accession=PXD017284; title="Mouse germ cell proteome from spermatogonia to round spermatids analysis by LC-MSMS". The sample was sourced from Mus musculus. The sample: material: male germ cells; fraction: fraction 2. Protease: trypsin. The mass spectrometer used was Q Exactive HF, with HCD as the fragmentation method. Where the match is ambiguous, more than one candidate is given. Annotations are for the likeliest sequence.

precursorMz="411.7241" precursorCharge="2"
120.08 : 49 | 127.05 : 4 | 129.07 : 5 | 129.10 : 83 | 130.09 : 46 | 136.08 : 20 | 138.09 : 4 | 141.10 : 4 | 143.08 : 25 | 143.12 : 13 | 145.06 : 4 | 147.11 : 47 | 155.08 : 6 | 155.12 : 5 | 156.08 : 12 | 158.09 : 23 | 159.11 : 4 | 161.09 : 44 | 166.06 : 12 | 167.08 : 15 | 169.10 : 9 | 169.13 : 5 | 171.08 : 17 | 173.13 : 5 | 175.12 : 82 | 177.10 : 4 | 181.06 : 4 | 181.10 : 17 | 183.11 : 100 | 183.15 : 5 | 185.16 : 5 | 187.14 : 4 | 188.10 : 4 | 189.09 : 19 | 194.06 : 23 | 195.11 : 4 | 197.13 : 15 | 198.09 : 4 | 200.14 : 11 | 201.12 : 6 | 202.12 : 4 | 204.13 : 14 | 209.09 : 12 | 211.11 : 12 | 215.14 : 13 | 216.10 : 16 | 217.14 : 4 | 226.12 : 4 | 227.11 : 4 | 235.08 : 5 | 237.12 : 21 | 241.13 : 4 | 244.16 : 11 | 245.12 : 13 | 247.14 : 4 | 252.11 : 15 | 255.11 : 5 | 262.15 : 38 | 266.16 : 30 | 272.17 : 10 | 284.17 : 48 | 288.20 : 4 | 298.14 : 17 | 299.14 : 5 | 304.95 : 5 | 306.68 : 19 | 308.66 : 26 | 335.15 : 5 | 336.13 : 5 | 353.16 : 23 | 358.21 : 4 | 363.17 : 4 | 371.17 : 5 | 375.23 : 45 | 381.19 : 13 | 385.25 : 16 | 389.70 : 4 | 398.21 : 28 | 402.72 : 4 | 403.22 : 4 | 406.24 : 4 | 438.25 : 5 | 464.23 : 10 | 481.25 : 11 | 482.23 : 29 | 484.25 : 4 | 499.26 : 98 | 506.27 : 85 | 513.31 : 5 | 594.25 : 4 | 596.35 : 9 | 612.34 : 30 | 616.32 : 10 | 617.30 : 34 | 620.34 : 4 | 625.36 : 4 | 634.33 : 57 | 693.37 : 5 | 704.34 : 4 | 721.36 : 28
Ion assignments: y1 +K (147.11) | y2 +H (284.17) | y3 +N (398.21) | y4 +T (499.26) | y5 +I (612.34) | y5^2+ (306.68) | b2 +[Gln->pyro-Glu]-QV (211.11) | y1-18 (129.10) | y1-17 (130.09) | y2-18 (266.16) | y3-17 (381.19) | y4-18 (481.25) | y4-17 (482.23) | y4-18^2+ (241.13) | a2 (183.11) | prec-18^2+ (402.72) | internal TNH-18 (335.15) | internal TNH (353.16) | prec-18^2+ isotope (403.22)
Candidate sequences: {"[Gln->pyro-Glu]-QVITNHK": "firm"}
Modified residues: cyclisation to pyroglutamate on the N-terminus; Elemental formula: C36H59N11O11; Matched intensity: 37%; Backbone bonds with an ion: 5 of 6; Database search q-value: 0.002; Source protein: Mediator of RNA polymerase II transcription subunit 25 (Med25, Q8VCB2); Observed mass: 821.434 Da